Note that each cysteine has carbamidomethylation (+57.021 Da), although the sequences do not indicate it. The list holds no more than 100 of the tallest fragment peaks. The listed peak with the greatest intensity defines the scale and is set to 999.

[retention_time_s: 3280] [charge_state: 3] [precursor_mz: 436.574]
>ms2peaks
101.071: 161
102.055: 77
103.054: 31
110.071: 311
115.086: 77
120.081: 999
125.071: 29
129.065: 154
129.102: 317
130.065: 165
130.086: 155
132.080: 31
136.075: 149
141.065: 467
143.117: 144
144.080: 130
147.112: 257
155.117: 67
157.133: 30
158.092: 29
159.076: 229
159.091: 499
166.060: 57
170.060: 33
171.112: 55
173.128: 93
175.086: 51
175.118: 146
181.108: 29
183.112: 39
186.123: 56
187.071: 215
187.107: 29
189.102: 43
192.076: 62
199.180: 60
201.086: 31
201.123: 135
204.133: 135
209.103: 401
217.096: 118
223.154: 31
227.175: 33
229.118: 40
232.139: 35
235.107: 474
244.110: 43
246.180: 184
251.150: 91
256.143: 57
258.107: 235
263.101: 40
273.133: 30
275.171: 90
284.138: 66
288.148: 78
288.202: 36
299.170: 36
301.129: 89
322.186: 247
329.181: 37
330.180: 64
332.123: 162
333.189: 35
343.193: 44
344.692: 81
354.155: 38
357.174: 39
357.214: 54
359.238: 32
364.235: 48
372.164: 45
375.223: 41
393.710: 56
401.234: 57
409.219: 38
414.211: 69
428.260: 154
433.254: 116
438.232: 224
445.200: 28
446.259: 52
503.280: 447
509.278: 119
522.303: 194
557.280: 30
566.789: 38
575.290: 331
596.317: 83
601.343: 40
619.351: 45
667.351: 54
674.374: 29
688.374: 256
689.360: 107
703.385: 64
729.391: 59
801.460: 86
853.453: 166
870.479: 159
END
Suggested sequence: AHILSPWGAEVK
Estimated probability: 99%
Could also be: n/a
Formula: C61H94N16O16 | Cleavages seen: 9 of 11 | Organism: Homo sapiens | Order not shown by the fragments: A1-H2, L4-S5
Peak annotations:
mz,ion
147.112,y1
246.180,y2
375.223,y3
446.259,y4
503.280,y5
689.360,y6
393.710,y7++
209.103,b2
322.186,b3
522.303,b5
619.351,b6
129.102,y1-H2O
130.086,y1-NH3
357.214,y3-H2O
601.343,b6-H2O
181.108,a2
258.107,int(GAE)
357.174,int(GAEV)
364.235,int(HIL)
102.055,immonium E
110.071,immonium H
159.091,immonium W

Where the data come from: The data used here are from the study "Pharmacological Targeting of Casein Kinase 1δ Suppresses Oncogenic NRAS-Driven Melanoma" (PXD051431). The sample material stems from Homo sapiens. Sample conditions: material: cells; treatment: bait: FLAG-S-USP46; extract: tandem affinity purification (anti-FLAG then S-protein). Enzyme: trypsin. Setup: Q Exactive, HCD.